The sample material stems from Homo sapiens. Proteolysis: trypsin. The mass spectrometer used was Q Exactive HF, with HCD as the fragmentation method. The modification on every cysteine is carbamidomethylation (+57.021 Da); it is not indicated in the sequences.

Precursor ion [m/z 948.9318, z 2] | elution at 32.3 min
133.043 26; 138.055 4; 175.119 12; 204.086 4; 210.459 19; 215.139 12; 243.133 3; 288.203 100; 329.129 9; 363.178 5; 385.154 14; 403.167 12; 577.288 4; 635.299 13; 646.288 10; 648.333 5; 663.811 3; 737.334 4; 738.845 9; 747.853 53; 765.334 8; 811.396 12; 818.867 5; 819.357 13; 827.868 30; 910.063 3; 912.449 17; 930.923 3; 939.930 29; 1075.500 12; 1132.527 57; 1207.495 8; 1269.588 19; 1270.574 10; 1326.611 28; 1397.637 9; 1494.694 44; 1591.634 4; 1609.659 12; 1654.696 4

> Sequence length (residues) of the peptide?
A total of 17 residues.

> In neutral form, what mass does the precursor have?
1895.849 Da; that is (m/z − 1.00728) times 2.

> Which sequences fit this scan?
EICPAGHGYTYASSDIR
Estimated probability: 99%

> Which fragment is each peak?
288.203 y2 | 1132.527 y10 | 747.853 y14++ | 1494.694 y14 | 827.868 y15++ | 939.930 p-H2O++ | 1326.611 y12 | 133.043 Imm-C(cam) | 1269.588 y11 | 912.449 y8 | 385.154 b3-H2O | 635.299 y11++ | 819.357 y15-NH3++ | 1609.659 b15 | 175.119 y1 | 811.396 y7 | 1075.500 y9 | 215.139 a2 | 403.167 b3 | 738.845 y14-H2O++ | 329.129 internal CPA | 1397.637 y13 | 765.334 b7 | 363.178 internal PAGH | 648.333 y6 | 818.867 y15-H2O++ | 577.288 y5 | 1591.634 b15-H2O | 663.811 y12++ | 243.133 b2

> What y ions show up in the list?
y1, y2, y5, y6, y7, y8, y9, y10, y11, y12, y13, y14 and y15.

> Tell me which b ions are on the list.
b2, b3, b7 and b15.

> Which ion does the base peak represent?
Assignment for m/z 288.203: y2, i.e. the last 2 residues (IR), charge 1+.

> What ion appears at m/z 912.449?
Peak at m/z 912.449, assigned y8: the last 8 residues (TYASSDIR), charge 1+.